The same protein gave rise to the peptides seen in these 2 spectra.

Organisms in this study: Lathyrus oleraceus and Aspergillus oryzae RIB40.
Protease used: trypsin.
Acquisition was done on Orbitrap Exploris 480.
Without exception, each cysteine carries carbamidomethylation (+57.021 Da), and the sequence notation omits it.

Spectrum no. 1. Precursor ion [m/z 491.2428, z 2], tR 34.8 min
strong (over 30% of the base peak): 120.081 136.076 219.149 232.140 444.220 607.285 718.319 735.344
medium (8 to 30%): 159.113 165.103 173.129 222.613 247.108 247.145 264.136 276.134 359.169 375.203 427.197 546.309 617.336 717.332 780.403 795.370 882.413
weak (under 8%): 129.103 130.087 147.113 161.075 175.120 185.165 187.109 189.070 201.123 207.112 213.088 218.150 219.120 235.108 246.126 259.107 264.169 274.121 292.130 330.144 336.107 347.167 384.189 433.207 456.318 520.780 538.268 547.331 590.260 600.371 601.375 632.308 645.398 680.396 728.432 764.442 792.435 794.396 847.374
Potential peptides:
1. VFQYPDGR	99%
Explained peaks:
175.12 → y1
232.14 → y2
347.17 → y3
444.22 → y4
222.61 → y4 2+
607.29 → y5
735.34 → y6
882.41 → y7
247.15 → b2
375.20 → b3
538.27 → b4
330.14 → y3-NH3
427.20 → y4-NH3
590.26 → y5-NH3
717.33 → y6-H2O
718.32 → y6-NH3
359.17 → y6-H2O 2+
219.15 → a2
213.09 → int(PD)
264.14 → int(QY-CO)
276.13 → int(FQ)
292.13 → int(QY)
120.08 → imm F
136.08 → imm Y

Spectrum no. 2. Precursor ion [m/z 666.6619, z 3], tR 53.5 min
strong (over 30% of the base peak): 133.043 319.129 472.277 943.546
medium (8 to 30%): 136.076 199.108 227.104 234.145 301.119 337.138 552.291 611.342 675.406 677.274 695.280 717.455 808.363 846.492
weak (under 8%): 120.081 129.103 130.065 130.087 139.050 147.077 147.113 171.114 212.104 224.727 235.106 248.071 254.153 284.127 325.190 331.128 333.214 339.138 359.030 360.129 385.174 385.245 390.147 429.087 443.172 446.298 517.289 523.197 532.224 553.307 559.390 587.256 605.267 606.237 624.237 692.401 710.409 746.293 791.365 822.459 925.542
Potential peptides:
1. YACQTALSCPEGTILVSK	99%
Explained peaks:
147.11 → y1
234.15 → y2
333.21 → y3
446.30 → y4
559.39 → y5
717.46 → y7
846.49 → y8
943.55 → y9
472.28 → y9 2+
552.29 → y10 2+
235.11 → b2
523.20 → b4
624.24 → b5
695.28 → b6
808.36 → b7
129.10 → y1-H2O
130.09 → y1-NH3
925.54 → y9-H2O
606.24 → b5-H2O
677.27 → b6-H2O
199.11 → int(PE-CO)
227.10 → int(PE)
248.07 → int(SC)
385.17 → int(PEGT)
385.25 → int(GTIL)
390.15 → int(CQT)
611.34 → int(PEGTIL)
133.04 → imm C(cam)
136.08 → imm Y

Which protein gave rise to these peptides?
pectinesterase (AO090020000404, Q2U4C1, Aspergillus oryzae).

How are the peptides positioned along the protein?
YACQTALSCPEGTILVSK (25-42), VFQYPDGR (367-374).

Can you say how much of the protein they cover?
The sequence coverage is 26 of 388 residues, equal to 7%.